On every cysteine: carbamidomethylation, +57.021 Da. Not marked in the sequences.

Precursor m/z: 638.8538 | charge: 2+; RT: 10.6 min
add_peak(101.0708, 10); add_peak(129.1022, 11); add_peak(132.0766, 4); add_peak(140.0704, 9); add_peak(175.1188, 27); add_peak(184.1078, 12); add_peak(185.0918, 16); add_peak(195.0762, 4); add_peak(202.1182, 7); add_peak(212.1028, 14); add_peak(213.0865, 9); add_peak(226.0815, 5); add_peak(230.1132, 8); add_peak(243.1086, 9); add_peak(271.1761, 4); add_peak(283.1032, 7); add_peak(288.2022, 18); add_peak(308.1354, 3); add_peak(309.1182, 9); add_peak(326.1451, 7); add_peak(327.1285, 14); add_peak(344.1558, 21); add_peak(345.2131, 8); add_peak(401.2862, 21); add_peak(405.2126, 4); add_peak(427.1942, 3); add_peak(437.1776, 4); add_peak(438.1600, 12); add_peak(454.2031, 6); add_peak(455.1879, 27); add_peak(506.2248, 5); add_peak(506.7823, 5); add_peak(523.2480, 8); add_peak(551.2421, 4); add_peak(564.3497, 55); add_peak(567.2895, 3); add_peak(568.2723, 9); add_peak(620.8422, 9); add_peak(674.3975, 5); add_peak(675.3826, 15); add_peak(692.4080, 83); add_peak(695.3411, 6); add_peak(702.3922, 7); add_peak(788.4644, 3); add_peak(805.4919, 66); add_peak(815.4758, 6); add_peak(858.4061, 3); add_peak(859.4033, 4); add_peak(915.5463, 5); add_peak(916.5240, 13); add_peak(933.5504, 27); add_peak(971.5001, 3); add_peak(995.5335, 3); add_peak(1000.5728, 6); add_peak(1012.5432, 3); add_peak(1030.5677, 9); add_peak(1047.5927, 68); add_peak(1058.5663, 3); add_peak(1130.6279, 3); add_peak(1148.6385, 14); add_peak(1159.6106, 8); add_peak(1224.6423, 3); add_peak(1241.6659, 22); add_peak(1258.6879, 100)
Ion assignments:
175.1188 → y1
288.2022 → y2
401.2862 → y3
564.3497 → y4
692.4080 → y5
805.4919 → y6
933.5504 → y7
1047.5927 → y8
1148.6385 → y9
230.1132 → b2
344.1558 → b3
271.1761 → y2-NH3
675.3826 → y5-NH3
788.4644 → y6-NH3
916.5240 → y7-NH3
1030.5677 → y8-NH3
1130.6279 → y9-H2O
212.1028 → b2-H2O
213.0865 → b2-NH3
326.1451 → b3-H2O
327.1285 → b3-NH3
454.2031 → b4-H2O
455.1879 → b4-NH3
567.2895 → b5-H2O
568.2723 → b5-NH3
695.3411 → b6-H2O
858.4061 → b7-H2O
971.5001 → b8-H2O
101.0708 → a1
202.1182 → a2
243.1086 → int. NQ
405.2126 → int. LQY
Candidates, best first:
1) QTNQLQYLLR - 99%
PTMs: none; Elemental formula: C56H93N17O17; Precursor mass error: -0.4 ppm; Observed mass: 1275.693 Da; Residues the ladder does not order: none

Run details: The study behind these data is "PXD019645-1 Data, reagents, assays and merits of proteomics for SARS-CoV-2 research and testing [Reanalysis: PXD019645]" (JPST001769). Protease: trypsin. The spectra were recorded on Orbitrap Fusion Lumos.